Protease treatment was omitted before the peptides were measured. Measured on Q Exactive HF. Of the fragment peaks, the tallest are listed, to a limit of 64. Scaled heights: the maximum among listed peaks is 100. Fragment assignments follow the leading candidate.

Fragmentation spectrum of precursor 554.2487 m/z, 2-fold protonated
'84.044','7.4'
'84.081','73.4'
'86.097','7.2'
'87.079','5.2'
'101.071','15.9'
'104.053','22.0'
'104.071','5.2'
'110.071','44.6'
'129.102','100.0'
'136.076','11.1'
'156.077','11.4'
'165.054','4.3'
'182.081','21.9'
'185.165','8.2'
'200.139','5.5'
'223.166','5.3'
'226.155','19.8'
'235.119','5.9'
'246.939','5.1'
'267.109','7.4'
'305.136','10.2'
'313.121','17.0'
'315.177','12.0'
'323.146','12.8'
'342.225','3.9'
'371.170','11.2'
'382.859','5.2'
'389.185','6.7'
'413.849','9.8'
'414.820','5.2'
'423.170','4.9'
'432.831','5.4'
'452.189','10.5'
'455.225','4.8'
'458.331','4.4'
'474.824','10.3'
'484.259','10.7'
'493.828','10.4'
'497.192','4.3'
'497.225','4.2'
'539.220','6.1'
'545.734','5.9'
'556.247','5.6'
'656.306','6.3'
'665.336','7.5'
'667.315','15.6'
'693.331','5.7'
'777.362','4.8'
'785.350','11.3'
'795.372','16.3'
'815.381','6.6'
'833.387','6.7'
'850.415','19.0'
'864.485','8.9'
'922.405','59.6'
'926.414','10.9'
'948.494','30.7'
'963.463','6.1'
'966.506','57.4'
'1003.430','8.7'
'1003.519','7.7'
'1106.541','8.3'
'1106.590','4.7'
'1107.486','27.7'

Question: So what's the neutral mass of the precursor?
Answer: Using (m/z − 1.00728) × 2, the mass is 1106.483 Da.

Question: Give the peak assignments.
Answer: y1+ +Y at 182.08 | y2+ +M at 313.12 | y5+ +SKQ at 656.31 | y6+ +E at 785.35 | y7+ +H at 922.41 | y8++ +A at 497.23 | b3+ +NAH at 323.15 | b4+ +E at 452.19 | b5+ +S at 539.22 | b6+ +K at 667.32 | b7+ +Q at 795.37 | b8+ +M at 926.41 | y3-H2O+ at 423.17 | b3-H2O+ at 305.14 | b7-H2O+ at 777.36 | b7-H2O++ at 389.19 | p-NH3++ at 545.73 | p+ at 1107.49 | immonium E-H2O at 84.04 | immonium K-NH3 at 84.08 | immonium Q at 101.07 | immonium M at 104.05 | immonium H at 110.07 | immonium Y at 136.08

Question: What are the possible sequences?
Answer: NAHESKQMY
Est. probability: 99%